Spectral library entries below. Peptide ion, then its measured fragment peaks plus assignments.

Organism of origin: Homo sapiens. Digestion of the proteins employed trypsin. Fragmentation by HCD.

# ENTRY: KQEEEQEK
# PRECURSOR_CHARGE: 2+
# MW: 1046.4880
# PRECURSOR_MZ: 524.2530
84.045   6 <immonium E-H2O>
84.082   100 <immonium K-NH3>
101.072   9 <immonium Q>
101.108   7 <a(1)>
102.056   9 <immonium E>
110.072   3
112.077   3
112.087   3
128.072   2
129.103   84 <y(1)-H2O>
130.087   16 <y(1)-NH3>
136.062   17
147.113   22 <y(1)>
152.057   5
175.120   4
205.097   3
212.140   3
214.271   5
222.125   4
239.152   7 <b(2)-H2O>
240.103   2
240.135   13 <b(2)-NH3>
241.082   2
257.162   5 <b(2)>
258.109   6
258.146   8 <y(2)-H2O>
259.093   3
262.142   3
267.064   2
276.157   8 <y(2)>
288.205   3
312.165   3
324.154   2
347.230   6
348.070   10
350.113   8
368.200   3
378.106   13
386.206   5 <b(3)>
387.194   4 <y(3)-NH3>
404.218   4 <y(3)>
426.247   11
428.038   3
440.251   2
451.201   6 <b(7)(2+)>
460.253   4
505.851   3
506.734   7
515.245   10 <b(4)>
515.740   22 <prec-NH3(2+)>
529.798   2
533.256   5 <y(4)>
609.256   3
626.281   3 <b(5)-H2O>
627.254   2
644.288   6 <b(5)>
645.277   3 <y(5)-NH3>
662.305   6 <y(5)>
755.326   4 <b(6)-NH3>
773.332   7 <y(6)-H2O>
791.347   25 <y(6)>
901.392   10 <b(7)>
902.379   14 <y(7)-NH3>
919.404   16 <y(7)>
//
Reliability: confident